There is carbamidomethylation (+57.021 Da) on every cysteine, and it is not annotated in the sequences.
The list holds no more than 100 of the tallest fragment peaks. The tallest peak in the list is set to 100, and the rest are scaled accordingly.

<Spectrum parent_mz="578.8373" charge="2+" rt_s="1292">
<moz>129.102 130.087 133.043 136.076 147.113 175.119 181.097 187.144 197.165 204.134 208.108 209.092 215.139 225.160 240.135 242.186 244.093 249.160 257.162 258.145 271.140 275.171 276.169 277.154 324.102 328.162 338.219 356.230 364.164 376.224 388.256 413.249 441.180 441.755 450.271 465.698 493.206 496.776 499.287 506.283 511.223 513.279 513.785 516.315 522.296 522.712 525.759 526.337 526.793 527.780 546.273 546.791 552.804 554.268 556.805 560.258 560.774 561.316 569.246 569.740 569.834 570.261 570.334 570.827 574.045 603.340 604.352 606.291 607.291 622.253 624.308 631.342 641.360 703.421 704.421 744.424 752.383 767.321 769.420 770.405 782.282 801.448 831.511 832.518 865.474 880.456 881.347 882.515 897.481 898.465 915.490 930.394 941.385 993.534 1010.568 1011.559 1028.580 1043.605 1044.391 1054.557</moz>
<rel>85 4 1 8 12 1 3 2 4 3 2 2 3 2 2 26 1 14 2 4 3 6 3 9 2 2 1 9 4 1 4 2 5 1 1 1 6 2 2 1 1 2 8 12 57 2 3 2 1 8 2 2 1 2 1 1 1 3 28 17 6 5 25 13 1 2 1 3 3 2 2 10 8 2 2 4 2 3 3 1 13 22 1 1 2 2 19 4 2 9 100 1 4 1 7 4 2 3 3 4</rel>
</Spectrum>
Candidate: IKNGLDQLQK - 0.99
PTMs: none
Theoretical neutral mass: 1155.6612 Da
Intensity explained: 60%
Bonds covered: 9 of 9
Measured neutral mass: 1155.660 Da
Stretches of unproven order: none
Fragment assignments:
  147.113 y1
  275.171 y2
  388.256 y3
  516.315 y4
  631.342 y5
  744.424 y6
  801.448 y7
  915.490 y8
  522.296 y9^2+
  242.186 b2
  356.230 b3
  413.249 b4
  526.337 b5
  641.360 b6
  769.420 b7
  441.755 b8^2+
  1010.568 b9
  129.102 y1-H2O
  130.087 y1-NH3
  257.162 y2-H2O
  258.145 y2-NH3
  499.287 y4-NH3
  897.481 y8-H2O
  898.465 y8-NH3
  513.785 y9-NH3^2+
  225.160 b2-NH3
  338.219 b3-H2O
  865.474 b8-NH3
  993.534 b9-NH3
  496.776 b9-H2O^2+
  569.834 precursor-H2O^2+
  244.093 internal DQ

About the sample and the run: The sample: run type: standard. Acquired with HCD fragmentation. Source: synthetic peptides.